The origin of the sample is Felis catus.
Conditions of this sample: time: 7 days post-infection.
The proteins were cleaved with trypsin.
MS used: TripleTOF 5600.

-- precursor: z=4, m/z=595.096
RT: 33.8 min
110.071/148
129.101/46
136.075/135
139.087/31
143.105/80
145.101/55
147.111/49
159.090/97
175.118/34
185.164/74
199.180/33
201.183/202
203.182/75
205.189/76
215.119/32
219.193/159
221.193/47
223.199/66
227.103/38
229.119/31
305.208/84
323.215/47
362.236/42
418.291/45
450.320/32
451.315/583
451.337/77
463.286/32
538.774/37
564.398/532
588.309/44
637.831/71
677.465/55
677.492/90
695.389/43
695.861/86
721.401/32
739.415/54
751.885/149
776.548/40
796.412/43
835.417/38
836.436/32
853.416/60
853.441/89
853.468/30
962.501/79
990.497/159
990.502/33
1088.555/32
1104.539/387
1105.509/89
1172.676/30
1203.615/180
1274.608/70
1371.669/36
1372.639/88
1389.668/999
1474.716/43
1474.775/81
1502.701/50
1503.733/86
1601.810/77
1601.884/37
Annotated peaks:
ion	m/z
y1	451.32
y2	564.40
y3	677.49
y4	776.55
b1	362.24
b2	463.29
b5	796.41
b6	853.44
b7	990.50
b8	1104.54
b9	1203.62
b10^2	637.83
b11	1389.67
b12^2	751.89
b13	1601.81
b6-H2O	835.42
b11-H2O	1371.67
b11-NH3	1372.64
a7	962.50
internal DL	229.12
Imm-H	110.07
Peptide matches:
1. (itraq8)-GTMTTGHNVADLVVILK(itraq8), probability 99%
Modified residues: an iTRAQ 8-plex tag on the N-terminus and an iTRAQ 8-plex tag on K17; Molecular formula: C91[13C]14H181N27[15N]2O30S; Explained intensity: 60%; Bond coverage: 14 of 16; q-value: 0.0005; Protein match: DZF domain-containing protein (ILF2, A0ABI7WRK6); Taxon: Felis catus; Precursor neutral mass: 2376.355 Da